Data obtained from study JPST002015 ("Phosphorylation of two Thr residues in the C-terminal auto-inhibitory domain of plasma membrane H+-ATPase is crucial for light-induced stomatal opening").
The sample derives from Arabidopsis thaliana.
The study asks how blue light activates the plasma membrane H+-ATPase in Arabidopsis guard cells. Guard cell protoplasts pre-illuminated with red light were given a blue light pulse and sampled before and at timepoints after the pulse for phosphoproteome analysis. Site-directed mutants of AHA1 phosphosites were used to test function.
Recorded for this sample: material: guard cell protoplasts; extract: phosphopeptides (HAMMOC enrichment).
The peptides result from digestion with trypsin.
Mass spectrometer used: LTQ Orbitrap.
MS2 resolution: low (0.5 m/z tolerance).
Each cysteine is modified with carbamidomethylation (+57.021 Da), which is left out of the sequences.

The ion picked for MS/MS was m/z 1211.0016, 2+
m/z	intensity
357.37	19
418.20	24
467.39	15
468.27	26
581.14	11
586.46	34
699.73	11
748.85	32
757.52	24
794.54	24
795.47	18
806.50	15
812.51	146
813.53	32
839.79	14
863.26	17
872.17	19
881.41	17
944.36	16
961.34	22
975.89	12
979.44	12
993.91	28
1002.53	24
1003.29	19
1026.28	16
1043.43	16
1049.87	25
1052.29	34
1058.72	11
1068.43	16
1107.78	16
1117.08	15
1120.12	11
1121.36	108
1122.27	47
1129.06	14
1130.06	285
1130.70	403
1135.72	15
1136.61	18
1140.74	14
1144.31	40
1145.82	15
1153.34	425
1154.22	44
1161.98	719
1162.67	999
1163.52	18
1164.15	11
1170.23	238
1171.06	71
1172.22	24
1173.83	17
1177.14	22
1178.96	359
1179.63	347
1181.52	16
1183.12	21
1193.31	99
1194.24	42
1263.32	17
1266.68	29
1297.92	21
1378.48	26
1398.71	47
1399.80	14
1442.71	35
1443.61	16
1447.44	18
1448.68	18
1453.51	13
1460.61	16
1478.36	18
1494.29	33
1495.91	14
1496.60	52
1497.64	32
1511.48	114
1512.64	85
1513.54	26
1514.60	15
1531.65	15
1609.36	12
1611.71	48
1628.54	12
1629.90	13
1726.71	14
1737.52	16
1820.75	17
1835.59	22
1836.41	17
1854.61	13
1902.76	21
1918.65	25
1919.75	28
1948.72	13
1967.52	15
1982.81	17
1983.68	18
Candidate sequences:
1. (+42.01)-M(+15.99)EVYNDDTEMRS(+79.97)PETQPIK, 0.99
Elemental formula: C97H154N25O41PS2; Calculated monoisotopic mass: 2419.9913 Da; Backbone bonds with an ion: 8 of 18; Neutral mass: 2419.989 Da
Assigned peaks:
- p-H3PO4++, 1161.98
- y7, 812.51
- b12-H3PO4, 1511.48
- b12-H3PO4 iso1, 1512.64
- y12, 1496.60
- y13, 1611.71
- y12-H3PO4, 1398.71
- b11, 1442.71
- y17++, 1052.29
- y5, 586.46
- y7 iso1, 813.53
- y12 iso1, 1497.64
- y12++, 748.85
- y10, 1266.68
- y4-NH3, 468.27
- b15-H2O, 1918.65
- y16++, 1002.53
- y13-H3PO4++, 757.52
- y7-H2O, 794.54
- b3, 418.20
- b14, 1835.59
- y11-H3PO4, 1297.92
- b14 iso1, 1836.41
- b11 iso1, 1443.61
- y12-H3PO4 iso1, 1399.80